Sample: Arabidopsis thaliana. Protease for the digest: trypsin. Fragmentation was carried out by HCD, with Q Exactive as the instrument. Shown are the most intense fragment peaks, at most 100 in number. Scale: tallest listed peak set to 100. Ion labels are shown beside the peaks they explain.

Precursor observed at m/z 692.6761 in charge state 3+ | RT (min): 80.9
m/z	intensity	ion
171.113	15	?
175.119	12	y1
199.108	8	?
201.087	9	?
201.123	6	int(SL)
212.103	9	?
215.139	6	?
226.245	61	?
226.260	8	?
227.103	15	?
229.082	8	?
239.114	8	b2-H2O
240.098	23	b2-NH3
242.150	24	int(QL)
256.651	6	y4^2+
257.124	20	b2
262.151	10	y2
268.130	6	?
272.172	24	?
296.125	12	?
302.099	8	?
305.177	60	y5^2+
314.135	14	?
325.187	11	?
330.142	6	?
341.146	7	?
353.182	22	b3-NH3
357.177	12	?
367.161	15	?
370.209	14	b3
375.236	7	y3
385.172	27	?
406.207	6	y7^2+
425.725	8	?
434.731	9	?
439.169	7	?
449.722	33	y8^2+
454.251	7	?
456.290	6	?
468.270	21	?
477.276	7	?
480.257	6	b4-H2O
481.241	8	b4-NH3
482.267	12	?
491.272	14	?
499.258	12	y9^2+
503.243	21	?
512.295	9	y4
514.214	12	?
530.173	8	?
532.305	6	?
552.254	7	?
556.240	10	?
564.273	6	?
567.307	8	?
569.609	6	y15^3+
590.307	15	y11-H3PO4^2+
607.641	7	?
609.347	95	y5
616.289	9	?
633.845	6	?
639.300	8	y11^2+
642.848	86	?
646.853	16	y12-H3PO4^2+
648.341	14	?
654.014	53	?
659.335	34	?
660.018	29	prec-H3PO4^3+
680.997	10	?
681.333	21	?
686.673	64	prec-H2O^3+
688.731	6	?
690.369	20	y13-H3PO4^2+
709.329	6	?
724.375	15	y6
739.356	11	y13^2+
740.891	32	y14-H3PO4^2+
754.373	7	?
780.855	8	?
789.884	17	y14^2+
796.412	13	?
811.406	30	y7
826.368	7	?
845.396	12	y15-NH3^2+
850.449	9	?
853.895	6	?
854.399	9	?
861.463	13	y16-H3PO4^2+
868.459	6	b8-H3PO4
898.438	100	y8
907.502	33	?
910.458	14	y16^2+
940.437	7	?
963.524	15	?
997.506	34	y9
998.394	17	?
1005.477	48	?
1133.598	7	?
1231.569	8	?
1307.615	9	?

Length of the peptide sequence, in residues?
Residue count: 18.

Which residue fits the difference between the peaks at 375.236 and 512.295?
The interval measures 137.059 and matches histidine (H), residue mass 137.059.

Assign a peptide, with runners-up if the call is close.
QQLQTSLS(ph)LVSSDPHLSR
Match probability: 99%